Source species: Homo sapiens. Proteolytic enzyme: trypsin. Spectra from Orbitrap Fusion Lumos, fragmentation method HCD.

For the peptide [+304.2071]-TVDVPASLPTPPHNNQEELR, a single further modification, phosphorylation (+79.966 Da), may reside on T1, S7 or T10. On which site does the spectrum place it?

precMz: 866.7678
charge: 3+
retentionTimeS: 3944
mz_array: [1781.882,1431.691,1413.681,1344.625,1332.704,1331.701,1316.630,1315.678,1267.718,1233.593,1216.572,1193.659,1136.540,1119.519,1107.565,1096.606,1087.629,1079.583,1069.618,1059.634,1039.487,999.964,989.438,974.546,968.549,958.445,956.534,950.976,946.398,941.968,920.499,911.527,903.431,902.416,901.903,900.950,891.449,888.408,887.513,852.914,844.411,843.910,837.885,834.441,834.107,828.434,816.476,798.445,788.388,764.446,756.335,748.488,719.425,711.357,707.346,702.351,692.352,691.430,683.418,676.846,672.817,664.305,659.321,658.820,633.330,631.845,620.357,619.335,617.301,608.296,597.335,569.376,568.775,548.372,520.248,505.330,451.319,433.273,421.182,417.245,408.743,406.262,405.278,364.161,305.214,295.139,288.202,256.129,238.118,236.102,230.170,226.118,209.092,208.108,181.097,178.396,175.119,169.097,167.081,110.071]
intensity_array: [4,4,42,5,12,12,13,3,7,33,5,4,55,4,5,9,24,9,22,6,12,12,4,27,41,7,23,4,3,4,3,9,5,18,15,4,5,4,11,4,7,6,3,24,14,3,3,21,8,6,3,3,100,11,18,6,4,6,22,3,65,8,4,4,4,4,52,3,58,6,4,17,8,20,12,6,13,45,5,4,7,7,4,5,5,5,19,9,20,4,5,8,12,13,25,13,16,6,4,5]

Answer: T10 ([+304.2071]-TVDVPASLPT[+79.9663]PPHNNQEELR). What is seen for y12++ at 756.335, b7 at 974.546 and b8 at 1087.629 fits T10 and does not fit S7. Placement on T10 fits b3 at 620.357, b4 at 719.425 and b7 at 974.546; placement on T1 does not.

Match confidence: 0.99
Annotated peaks: [(175.119, "y1"), (288.202, "y2"), (417.245, "y3"), (788.388, "y6"), (1039.487, "y8"), (520.248, "y8++"), (1136.540, "y9"), (568.775, "y9++"), (1233.593, "y10"), (617.301, "y10++"), (756.335, "y12++"), (406.262, "b1"), (505.330, "b2"), (620.357, "b3"), (719.425, "b4"), (816.476, "b5"), (887.513, "b6"), (974.546, "b7"), (1087.629, "b8"), (1119.519, "y9-NH3"), (1216.572, "y10-NH3"), (608.296, "y10-H2O++"), (1316.630, "y11-H3PO4"), (658.820, "y11-H3PO4++"), (1413.681, "y12-H3PO4"), (707.346, "y12-H3PO4++"), (1781.882, "y16-H3PO4"), (891.449, "y16-H3PO4++"), (956.534, "b7-H2O"), (1069.618, "b8-H2O"), (1267.718, "b10-H3PO4"), (691.430, "a4"), (1059.634, "a8"), (834.107, "parent-H3PO4+++"), (169.097, "int(PA)"), (238.118, "int(PAS-H2O)"), (256.129, "int(PAS)"), (110.071, "immonium H"), (305.214, "whole tag"), (659.321, "y11-H3PO4++ M+1"), (834.441, "parent-H3PO4+++ M+1")]